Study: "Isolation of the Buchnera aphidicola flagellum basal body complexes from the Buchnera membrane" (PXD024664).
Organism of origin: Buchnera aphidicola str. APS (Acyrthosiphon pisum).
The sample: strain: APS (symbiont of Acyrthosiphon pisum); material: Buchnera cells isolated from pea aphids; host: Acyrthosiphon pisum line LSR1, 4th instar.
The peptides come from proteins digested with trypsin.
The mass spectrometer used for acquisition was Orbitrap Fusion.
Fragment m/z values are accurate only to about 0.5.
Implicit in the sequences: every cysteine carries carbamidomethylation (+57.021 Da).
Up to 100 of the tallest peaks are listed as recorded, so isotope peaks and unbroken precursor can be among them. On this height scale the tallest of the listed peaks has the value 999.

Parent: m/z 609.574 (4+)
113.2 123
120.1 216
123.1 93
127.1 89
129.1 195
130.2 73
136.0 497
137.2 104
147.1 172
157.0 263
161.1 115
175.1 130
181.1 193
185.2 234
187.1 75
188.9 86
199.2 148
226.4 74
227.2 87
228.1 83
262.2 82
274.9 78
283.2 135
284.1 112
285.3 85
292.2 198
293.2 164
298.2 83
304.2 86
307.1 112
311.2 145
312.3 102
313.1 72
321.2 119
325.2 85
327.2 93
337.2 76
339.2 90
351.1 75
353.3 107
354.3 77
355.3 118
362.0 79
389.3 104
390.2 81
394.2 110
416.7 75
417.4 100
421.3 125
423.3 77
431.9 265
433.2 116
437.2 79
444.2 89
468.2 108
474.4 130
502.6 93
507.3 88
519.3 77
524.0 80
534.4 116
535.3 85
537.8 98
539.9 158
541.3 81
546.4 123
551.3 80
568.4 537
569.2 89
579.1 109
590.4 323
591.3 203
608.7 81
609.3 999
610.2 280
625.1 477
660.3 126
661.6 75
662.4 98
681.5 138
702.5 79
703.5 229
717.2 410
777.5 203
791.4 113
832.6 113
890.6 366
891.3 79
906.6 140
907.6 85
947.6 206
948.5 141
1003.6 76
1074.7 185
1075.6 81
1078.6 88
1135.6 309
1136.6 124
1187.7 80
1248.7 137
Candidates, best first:
1. YQELKDIIAILGMDELAEKDK (99%)
PTMs: none
Molecular formula: C108H179N25O36S
Theoretical neutral mass: 2434.2665 Da
Intensity explained: 42%
Bond coverage: 18 of 20
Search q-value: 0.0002
From protein: ATP synthase subunit beta (atpD, P57124)
Stretches of unproven order: Y1-Q2, E18-K19
Assigned peaks:
- 136.0: imm(Y)
- 147.1: y(1)
- 262.2: y(2)
- 292.2: b(2)
- 389.3: b(6)^2+
- 421.3: b(3)
- 474.4: y(8)^2+
- 502.6: b(8)^2+
- 519.3: y(4)
- 534.4: b(4)
- 537.8: b(9)^2+
- 539.9: y(9)^2+
- 568.4: y(10)^2+
- 590.4: y(5)
- 625.1: y(11)^2+
- 662.4: b(5)
- 681.5: y(12)^2+
- 703.5: y(6)
- 717.2: y(13)^2+
- 777.5: b(6)
- 832.6: y(7)
- 890.6: b(7)
- 947.6: y(8)
- 948.5: y(8) M+1
- 1003.6: b(8)
- 1074.7: b(9)
- 1075.6: b(9) M+1
- 1078.6: y(9)
- 1135.6: y(10)
- 1136.6: y(10) M+1
- 1187.7: b(10)
- 1248.7: y(11)